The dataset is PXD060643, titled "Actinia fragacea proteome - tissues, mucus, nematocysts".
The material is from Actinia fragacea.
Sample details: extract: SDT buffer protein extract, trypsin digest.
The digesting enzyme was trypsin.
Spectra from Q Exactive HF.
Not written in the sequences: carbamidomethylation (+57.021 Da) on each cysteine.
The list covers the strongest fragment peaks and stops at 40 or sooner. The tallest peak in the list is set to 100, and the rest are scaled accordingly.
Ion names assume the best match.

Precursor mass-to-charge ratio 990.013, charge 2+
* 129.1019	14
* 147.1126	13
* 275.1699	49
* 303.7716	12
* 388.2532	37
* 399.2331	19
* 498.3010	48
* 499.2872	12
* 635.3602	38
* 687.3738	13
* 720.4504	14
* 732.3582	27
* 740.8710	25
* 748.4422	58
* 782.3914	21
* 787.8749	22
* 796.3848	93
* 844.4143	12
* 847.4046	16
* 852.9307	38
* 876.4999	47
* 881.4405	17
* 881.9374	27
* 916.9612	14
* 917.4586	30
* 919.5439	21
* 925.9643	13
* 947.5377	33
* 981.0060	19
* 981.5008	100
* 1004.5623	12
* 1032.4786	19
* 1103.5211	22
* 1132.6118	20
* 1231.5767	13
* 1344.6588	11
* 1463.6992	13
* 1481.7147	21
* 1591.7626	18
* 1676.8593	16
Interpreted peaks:
y1 +K 147.1126
y3 +GA 275.1699
y4 +I 388.2532
y7 +GNQ 687.3738
y8 +C 847.4046
y10 +GQ 1032.4786
y11 +A 1103.5211
y12 +Q 1231.5767
y13 +L 1344.6588
y14 +H 1481.7147
b3 +REI 399.2331
b4 +V 498.3010
b5 +H 635.3602
b6 +L 748.4422
b7 +Q 876.4999
b8 +A 947.5377
b9 +G 1004.5623
b10 +Q 1132.6118
b13 +CGN 1463.6992
b13^2+ 732.3582
b14 +Q 1591.7626
b14^2+ 796.3848
b15^2+ +I 852.9307
b16^2+ +G 881.4405
b17^2+ +A 916.9612
y1-H2O 129.1019
y5-NH3 499.2872
y15-NH3^2+ 782.3914
y16-NH3 1676.8593
b14-NH3^2+ 787.8749
b15-NH3^2+ 844.4143
a6 720.4504
a8 919.5439
prec-H2O^2+ 981.0060
prec-NH3^2+ 981.5008
b16^2+ M+1 881.9374
Top hit: REIVHLQAGQCGNQIGAK
Estimated probability: 99%
Modified residues: only the fixed ones; Formula: C82H139N29O26S; Share of listed intensity explained: 92%; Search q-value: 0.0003; Neutral mass: 1978.011 Da; Order taken from the database: R1-I3, G12-N13